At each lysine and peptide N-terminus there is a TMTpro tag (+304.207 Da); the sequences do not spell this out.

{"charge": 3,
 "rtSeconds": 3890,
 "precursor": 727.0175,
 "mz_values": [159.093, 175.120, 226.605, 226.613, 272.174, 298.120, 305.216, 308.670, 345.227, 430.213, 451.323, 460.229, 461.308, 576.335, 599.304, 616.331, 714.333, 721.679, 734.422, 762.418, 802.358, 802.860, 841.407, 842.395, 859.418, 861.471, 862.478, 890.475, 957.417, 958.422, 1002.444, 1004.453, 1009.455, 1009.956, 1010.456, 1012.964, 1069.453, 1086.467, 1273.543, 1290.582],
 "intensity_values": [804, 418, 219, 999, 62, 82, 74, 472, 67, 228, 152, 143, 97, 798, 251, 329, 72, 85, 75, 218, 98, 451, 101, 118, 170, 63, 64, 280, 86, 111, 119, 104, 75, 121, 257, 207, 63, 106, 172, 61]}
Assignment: GVDWQWEDQDGGNGRR
Estimated probability: 90%
Calculated monoisotopic mass: 2178.0163 Da | Intensity explained: 57% | Cleavages seen: 7 of 15 | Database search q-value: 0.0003 | Protein: E3 ubiquitin-protein ligase MIB1 (Mib1, Q80SY4) | Residues: 160-175 | Order not fixed by the main ion series: G1-V2, W6-D8, Q9-D10, G11-R15
Peak identities: {"imm. W": 159.093, "y(1)": 175.120, "intact tag": 305.216, "y(6)++": 308.670, "y(8)++": 430.213, "b(2)": 461.308, "b(3)": 576.335, "y(6)-NH3": 599.304, "y(6)": 616.331, "y(7)-NH3": 714.333, "a(4)": 734.422, "b(4)": 762.418, "y(13)++": 802.358, "y(8)-H2O": 841.407, "y(8)-NH3": 842.395, "y(8)": 859.418, "a(5)": 862.478, "b(5)": 890.475, "y(9)-NH3": 957.417, "y(10)-NH3": 1086.467}

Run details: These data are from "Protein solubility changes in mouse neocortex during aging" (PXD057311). Source species: Mus musculus. The study examines how protein solubility changes in mouse neocortex during aging, profiling the insoluble proteome (insolubilome) as a readout of proteostasis. Neocortex tissue fractions from mice of different ages were labelled with 18-plex TMT, pooled and fractionated, so every run contains all conditions. Cleavage enzyme: trypsin. Spectra were acquired by HCD fragmentation; the instrument was Orbitrap Exploris 480.